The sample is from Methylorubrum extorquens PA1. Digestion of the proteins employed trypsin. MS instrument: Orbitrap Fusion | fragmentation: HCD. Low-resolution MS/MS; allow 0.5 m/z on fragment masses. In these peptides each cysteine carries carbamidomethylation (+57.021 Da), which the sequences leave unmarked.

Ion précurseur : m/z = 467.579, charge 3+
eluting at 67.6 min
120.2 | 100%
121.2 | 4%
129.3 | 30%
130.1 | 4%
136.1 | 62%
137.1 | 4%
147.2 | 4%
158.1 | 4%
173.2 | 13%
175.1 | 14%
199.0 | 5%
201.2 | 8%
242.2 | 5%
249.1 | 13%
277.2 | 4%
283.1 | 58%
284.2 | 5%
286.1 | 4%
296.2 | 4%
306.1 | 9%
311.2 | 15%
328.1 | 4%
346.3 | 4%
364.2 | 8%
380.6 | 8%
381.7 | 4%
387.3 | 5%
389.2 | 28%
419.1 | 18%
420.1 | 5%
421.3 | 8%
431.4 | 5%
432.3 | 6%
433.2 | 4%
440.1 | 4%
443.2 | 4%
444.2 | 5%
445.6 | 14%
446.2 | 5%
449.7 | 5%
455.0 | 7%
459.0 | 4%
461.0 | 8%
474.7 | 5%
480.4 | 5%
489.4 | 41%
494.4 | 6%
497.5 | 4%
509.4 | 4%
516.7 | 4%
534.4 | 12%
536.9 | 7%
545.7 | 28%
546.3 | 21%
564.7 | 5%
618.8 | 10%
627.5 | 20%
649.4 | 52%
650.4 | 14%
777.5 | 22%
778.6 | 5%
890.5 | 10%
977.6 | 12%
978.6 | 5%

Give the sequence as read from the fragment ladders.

The precursor appears at m/z 467.579 with charge 3+; its neutral mass is 1399.715 Da.

From the C-terminus, the y series, with water plus one proton (19.018) as its origin:
y1 175.1: +156.1 = R
y2 306.1: +131.0 = M
y3 419.1: +113.0 = L/I
y4 534.4: +115.3 = D
y5 649.4: +115.0 = D
y6 777.5: +128.1 = K/Q
y7 890.5: +113.0 = L/I
y8 977.6: +87.1 = S
Gap between the last y ion and the whole peptide (MH+): 423.1 = a stretch of undetermined residues

Putting the steps together: <gap 423.1>SL(K/Q)DDLMR. This is not a full sequence. L is written for L/I.

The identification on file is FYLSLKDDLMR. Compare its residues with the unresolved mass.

FYL accounts for the 423.1 gap (calc. 423.216).
Its calculated mass is 1399.717 Da, and the precursor gives 1399.715.

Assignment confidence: 0.99
Ions assigned:
120.2	imm. F
136.1	imm. Y
158.1	y1-17
175.1	y1
283.1	a2
306.1	y2
311.2	b2
389.2	y6^2+
419.1	y3
420.1	y3 isotope
445.6	y7^2+
489.4	y8^2+
534.4	y4
545.7	y9^2+
627.5	y10^2+
649.4	y5
650.4	y5 isotope
777.5	y6
778.6	y6 isotope
890.5	y7
977.6	y8
978.6	y8 isotope